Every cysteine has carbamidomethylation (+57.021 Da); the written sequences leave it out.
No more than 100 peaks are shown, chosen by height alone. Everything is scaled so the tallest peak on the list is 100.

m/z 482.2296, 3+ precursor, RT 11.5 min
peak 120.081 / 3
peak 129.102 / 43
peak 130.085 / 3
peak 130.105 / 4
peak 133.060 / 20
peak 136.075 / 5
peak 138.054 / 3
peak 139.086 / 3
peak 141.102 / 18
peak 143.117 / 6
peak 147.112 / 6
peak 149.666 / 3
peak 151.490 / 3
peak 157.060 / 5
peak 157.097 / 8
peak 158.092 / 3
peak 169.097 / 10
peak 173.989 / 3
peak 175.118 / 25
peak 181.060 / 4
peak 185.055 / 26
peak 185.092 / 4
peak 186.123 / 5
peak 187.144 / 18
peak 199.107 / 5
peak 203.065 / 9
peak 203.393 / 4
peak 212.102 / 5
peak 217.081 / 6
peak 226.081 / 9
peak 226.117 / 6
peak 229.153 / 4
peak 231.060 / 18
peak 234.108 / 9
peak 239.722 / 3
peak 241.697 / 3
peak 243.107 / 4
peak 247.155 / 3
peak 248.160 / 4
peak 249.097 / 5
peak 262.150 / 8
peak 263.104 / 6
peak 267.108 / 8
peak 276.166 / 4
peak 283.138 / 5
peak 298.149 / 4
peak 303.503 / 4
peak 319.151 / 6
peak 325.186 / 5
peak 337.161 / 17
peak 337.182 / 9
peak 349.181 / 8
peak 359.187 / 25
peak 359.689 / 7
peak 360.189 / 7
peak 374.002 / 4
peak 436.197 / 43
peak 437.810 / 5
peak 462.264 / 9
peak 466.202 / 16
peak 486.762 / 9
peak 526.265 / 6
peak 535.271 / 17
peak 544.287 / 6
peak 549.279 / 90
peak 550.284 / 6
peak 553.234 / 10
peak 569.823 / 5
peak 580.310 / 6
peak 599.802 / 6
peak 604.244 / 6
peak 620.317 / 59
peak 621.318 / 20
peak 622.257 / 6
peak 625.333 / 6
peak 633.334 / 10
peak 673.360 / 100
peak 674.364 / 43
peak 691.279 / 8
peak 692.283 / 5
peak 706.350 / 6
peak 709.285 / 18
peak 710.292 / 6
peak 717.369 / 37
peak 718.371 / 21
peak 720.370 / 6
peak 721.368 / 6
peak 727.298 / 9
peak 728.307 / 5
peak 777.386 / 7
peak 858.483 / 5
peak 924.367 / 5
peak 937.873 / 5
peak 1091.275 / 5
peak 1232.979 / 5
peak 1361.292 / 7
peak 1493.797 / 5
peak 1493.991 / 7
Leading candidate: DDQNNGKPNLSSR (prob. 99%)
Calculated monoisotopic mass: 1443.6702 Da
Matched intensity: 24%
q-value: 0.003
Observed mass: 1443.667 Da
Residues whose order the peaks leave open: Q3-N4, G6-K7, P8-N9
Peaks accounted for: 158.092 y1-NH3+, 175.118 y1+, 203.065 a2+, 231.060 b2+, 262.150 y2+, 325.186 int. PNL, 337.182 y6++, 349.181 y3+, 462.264 y4+, 486.762 y9++, 535.271 y10-NH3++, 673.360 y6+, 674.364 y6+ M+1, 858.483 y8+

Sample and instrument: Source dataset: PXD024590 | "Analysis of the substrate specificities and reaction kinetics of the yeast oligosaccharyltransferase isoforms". Sample source (organism): Saccharomyces cerevisiae. Sample details: strain: BY4742 derivative; material: purified oligosaccharyltransferase complex; genotype: OST3 complex only (ost6 deletion, OST3 overexpression, OST4-1D4 tag); extract: tryptic peptides, EndoH deglycosylated. The digestion used trypsin. Fragmentation was carried out by HCD, with Q Exactive as the instrument.